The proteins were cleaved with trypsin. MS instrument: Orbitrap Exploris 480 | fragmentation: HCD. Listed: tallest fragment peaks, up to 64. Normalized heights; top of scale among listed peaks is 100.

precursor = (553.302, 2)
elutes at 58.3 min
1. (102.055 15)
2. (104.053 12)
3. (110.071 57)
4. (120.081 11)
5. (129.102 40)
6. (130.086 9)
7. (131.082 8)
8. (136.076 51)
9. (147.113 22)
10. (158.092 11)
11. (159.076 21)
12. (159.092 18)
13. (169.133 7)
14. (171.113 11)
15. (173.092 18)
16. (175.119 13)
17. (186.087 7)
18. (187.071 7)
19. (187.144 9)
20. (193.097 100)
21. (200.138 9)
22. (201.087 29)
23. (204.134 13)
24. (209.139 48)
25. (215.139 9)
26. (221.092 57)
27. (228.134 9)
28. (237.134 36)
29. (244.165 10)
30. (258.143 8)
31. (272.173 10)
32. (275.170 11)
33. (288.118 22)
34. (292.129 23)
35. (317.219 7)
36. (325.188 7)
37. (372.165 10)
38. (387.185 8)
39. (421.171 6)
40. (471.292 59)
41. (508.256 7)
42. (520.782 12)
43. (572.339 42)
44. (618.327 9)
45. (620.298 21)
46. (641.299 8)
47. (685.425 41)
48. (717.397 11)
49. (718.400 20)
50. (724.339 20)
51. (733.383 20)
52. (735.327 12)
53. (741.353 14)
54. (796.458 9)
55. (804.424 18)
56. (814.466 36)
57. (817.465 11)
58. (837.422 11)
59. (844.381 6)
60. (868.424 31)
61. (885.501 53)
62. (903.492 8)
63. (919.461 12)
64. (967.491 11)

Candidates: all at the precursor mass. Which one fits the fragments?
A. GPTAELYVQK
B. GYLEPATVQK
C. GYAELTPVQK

Choice C (GYAELTPVQK). Matched b and y ions per candidate: 2 for A, 4 for B and 10 for C.

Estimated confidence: 0.90
Annotated peaks: 102.055 is Imm-E, 129.102 is y1-18, 130.086 is y1-17, 136.076 is Imm-Y, 147.113 is y1, 173.092 is int. AE-28, 187.144 is int. LT-28, 193.097 is a2, 200.138 is int. VQ-28, 201.087 is int. AE, 215.139 is int. LT, 221.092 is b2, 228.134 is int. VQ, 258.143 is y2-17, 275.170 is y2, 292.129 is b3, 325.188 is int. PVQ, 421.171 is b4, 471.292 is y4, 572.339 is y5, 685.425 is y6, 796.458 is y7-18, 814.466 is y7, 885.501 is y8
Probable second peptide in the scan: TGEVVQVM[Oxidation]PK, charge 2, m/z 552.29; its peaks: 159.076 is b2, 244.165 is y2, 288.118 is b3, 387.185 is b4, 618.327 is y5, 717.397 is y6